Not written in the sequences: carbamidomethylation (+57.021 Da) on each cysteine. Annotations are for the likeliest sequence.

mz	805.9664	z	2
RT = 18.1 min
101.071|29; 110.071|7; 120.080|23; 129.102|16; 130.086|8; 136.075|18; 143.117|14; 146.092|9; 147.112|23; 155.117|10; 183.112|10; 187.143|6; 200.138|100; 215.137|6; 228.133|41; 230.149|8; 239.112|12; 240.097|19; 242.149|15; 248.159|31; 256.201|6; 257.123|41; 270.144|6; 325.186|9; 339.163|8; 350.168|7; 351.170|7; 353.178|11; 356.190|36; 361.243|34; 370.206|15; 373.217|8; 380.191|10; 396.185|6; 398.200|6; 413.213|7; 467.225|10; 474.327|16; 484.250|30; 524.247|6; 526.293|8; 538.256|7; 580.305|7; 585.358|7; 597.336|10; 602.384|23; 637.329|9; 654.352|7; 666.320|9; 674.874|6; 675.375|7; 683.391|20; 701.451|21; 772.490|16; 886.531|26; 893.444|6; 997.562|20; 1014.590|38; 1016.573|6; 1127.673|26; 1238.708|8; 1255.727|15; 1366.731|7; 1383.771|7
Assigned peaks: 101.071 = imm. Q; 129.102 = y1-H2O; 130.086 = y1-NH3; 147.112 = y1; 187.143 = LT-CO internal; 200.138 = a2; 215.137 = LT internal; 228.133 = b2; 230.149 = y2-H2O; 242.149 = IQ internal; 248.159 = y2; 257.123 = QQ internal; 339.163 = b3-NH3; 356.190 = b3; 361.243 = y3; 370.206 = IQQ internal; 413.213 = QNAV internal; 467.225 = b4-NH3; 474.327 = y4; 484.250 = b4; 580.305 = b5-NH3; 585.358 = y5-NH3; 597.336 = b5; 602.384 = y5; 683.391 = y12-H2O²⁺; 701.451 = y6; 772.490 = y7; 886.531 = y8; 893.444 = b8-NH3; 997.562 = y9-NH3; 1014.590 = y9; 1127.673 = y10; 1238.708 = y11-NH3; 1255.727 = y11
ID: NIQQIQNAVQILTK (prob. 99%)
Mods: none; Monoisotopic mass: 1609.9152 Da; Bonds covered: 12 of 13; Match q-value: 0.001; Protein: Syntaxin-7A (syn7A, Q54JY7); Position in protein: 94-107; Organism: Dictyostelium discoideum; Measured neutral mass: 1609.918 Da

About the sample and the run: The study's record names Dictyostelium discoideum and Salmonella enterica subsp. enterica serovar Typhimurium str. 14028S. The sample: fraction: gel slice 6. Proteolysis was carried out with trypsin. Run on Q Exactive, fragmented with HCD.